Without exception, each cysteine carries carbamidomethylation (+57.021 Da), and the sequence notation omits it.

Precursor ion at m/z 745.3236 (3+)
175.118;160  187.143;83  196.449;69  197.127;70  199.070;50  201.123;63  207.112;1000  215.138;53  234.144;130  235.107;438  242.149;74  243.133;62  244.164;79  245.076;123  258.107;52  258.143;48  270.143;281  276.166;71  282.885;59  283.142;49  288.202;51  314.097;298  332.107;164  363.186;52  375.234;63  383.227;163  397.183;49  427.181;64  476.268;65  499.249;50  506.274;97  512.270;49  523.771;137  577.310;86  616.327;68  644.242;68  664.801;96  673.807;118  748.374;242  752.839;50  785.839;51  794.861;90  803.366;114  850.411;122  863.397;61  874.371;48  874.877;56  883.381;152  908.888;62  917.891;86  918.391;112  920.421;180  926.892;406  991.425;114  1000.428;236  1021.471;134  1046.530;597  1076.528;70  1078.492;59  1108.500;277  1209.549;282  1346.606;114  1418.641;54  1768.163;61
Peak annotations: y1 175.118 | int(VT) 201.123 | a2 207.112 | b2 235.107 | y2 276.166 | y3 375.234 | int(TSAH) 397.183 | y4 506.274 | y5 577.310 | y13-H2O²⁺ 664.801 | y13²⁺ 673.807 | y7 748.374 | y15²⁺ 752.839 | y16²⁺ 803.366 | y8 863.397 | y17-H2O²⁺ 874.371 | y17-H2O²⁺ iso1 874.877 | y17²⁺ 883.381 | y18-H2O²⁺ 917.891 | y18-H2O²⁺ iso1 918.391 | y9 920.421 | y18²⁺ 926.892 | y19-H2O²⁺ 991.425 | y19²⁺ 1000.428 | y10 1021.471 | y11 1108.500 | y12 1209.549 | y13 1346.606
Sequence: AYFSCTSAHTSTGDGNAMVTR
How sure: 99%
Also possible: none
Molecular formula: C91H140N28O34S2 | Precursor mass error: -1.7 ppm | Residues the ladder does not order: A1-Y2, S7-A8, G15-N16

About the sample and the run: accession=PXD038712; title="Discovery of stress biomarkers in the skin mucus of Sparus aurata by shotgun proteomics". Taxon: Sparus aurata. Conditions of this sample: material: skin mucus; treatment: hypoxia. The peptides come from proteins digested with trypsin. The instrument was Q Exactive.